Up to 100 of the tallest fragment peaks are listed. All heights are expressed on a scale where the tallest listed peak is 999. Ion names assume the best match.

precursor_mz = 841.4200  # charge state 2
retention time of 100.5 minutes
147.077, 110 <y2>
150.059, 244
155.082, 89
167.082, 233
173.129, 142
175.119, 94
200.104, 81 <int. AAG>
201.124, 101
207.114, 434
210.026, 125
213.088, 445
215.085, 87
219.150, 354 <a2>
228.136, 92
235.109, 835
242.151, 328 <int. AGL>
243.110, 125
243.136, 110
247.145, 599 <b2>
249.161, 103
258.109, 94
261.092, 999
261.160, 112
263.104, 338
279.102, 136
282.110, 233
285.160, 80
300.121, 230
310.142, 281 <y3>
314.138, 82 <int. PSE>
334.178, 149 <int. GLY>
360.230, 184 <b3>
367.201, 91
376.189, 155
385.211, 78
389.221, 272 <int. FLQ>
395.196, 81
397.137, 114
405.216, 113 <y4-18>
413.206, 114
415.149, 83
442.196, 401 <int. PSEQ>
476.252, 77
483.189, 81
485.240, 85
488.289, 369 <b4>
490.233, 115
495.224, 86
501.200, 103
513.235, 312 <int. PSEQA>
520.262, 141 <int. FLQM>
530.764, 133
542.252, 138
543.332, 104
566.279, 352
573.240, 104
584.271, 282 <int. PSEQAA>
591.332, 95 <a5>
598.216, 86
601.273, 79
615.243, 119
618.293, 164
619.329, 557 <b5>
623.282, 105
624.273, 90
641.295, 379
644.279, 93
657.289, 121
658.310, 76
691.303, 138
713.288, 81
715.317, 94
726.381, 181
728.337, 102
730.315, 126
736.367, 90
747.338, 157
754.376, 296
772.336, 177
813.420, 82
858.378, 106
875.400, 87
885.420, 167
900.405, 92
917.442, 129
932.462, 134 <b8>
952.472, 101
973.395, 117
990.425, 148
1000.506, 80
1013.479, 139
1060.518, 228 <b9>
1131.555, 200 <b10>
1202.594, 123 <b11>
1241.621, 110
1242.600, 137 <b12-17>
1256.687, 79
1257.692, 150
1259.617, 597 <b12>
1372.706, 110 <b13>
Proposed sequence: VFLQMPSEQAAGLYAG - 99%
Molecular formula: C76H116N18O23S
Matched intensity: 34%
Cleavages seen: 11 of 15
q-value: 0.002
Species: Homo sapiens
Neutral mass: 1680.825 Da
Residues the ladder does not order: V1-F2, P6-E8, A15-G16

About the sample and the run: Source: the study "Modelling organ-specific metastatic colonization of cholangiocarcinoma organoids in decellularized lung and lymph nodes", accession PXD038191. The sample was taken from Homo sapiens. Proteolytic enzyme: trypsin. The mass spectrometer used was Orbitrap Fusion Lumos, with HCD as the fragmentation method.